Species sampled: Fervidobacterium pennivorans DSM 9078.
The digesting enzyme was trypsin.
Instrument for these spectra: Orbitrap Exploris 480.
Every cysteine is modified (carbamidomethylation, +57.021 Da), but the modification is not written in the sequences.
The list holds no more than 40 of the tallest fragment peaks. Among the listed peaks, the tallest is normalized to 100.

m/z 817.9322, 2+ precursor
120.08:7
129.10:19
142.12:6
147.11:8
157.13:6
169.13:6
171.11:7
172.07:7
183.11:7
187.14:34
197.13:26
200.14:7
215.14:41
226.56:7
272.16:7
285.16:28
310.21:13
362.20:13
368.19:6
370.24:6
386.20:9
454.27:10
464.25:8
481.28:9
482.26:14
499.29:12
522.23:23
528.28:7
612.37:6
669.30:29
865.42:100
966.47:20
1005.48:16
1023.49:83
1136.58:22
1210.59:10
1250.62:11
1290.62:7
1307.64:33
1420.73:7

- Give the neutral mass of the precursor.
  The m/z less the proton mass (1.00728), all multiplied by 2, is 1633.850 Da.

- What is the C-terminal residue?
  K, that is, lysine.

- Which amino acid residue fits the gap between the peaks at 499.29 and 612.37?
  Observed difference: 113.08. Matching residue: leucine or isoleucine (L/I). Residue mass: 113.08.

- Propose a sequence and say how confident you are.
  ITIGNLGTPVFCGSAK (prob. 0.99)

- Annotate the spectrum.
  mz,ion
120.08,immonium F
129.10,y1-H2O
147.11,y1
171.11,int. IG
172.07,int. GN
187.14,a2
197.13,b2-H2O
200.14,y2-H2O
215.14,b2
272.16,int. TIG
285.16,int. IGN
310.21,b3-H2O
362.20,y4
386.20,int. TIGN
481.28,b5-H2O
482.26,b5-NH3
499.29,b5
522.23,y5
612.37,b6
669.30,y6
865.42,y8
966.47,y9
1005.48,y10-H2O
1023.49,y10
1136.58,y11
1250.62,y12
1290.62,y13-NH3
1307.64,y13
1420.73,y14

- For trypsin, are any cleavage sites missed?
  The peptide contains none.